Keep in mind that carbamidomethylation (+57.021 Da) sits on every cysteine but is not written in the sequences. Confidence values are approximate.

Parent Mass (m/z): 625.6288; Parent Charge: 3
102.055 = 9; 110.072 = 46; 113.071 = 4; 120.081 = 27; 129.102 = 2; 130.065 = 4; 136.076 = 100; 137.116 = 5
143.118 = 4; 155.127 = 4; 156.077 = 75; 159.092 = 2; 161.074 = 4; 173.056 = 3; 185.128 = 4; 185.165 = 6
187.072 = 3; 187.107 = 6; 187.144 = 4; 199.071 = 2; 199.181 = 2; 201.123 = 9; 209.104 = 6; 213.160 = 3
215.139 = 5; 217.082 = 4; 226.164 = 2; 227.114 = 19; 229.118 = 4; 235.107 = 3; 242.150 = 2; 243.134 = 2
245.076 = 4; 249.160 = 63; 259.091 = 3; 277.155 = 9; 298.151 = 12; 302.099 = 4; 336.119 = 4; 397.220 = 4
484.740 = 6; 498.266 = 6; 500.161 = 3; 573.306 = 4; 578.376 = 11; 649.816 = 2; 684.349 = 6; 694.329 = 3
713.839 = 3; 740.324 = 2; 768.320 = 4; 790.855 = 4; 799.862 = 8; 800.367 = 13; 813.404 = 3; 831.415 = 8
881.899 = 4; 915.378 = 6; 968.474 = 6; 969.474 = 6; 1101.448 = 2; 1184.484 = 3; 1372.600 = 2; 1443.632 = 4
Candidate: LYGDESELHFWTVAAH, confident
PTMs: none
Formula: C87H119N21O26
Precursor mass error: +0.6 ppm
Intensity explained: 80%
Backbone bonds with an ion: 10 of 15
Protein match: WD repeat-containing protein 11 (WDR11, Q9BZH6)
Protein positions: 919-934
Taxon: Homo sapiens
Assigned peaks: imm E = 102.055; imm H = 110.072; imm F = 120.081; imm Y = 136.076; y1 = 156.077; imm W = 159.092; int(GD) = 173.056; int(ES-H2O) = 199.071; int(TV) = 201.123; y2-H2O = 209.104; int(EL-CO) = 215.139; int(ES) = 217.082; y2 = 227.114; int(VAA) = 242.150; int(EL) = 243.134; int(DE) = 245.076; a2 = 249.160; b2 = 277.155; y3 = 298.151; int(GDE) = 302.099; int(YGD) = 336.119; y4 = 397.220; y8^2 = 484.740; y5 = 498.266; y6 = 684.349; y12^2 = 713.839; y14-H2O^2 = 790.855; y14^2 = 799.862; y14^2 iso1 = 800.367; y7-H2O = 813.404; y7 = 831.415; y8 = 968.474; y8 iso1 = 969.474

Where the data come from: Source organism: Homo sapiens. Sample details: material: formalin-fixed paraffin-embedded tumor tissue; clinical group: diffuse large B-cell lymphoma; mixed: patient tumor and super-SILAC cell line standard; extract: tryptic peptides, strong anion exchange fractionation. Fragmentation technique: HCD.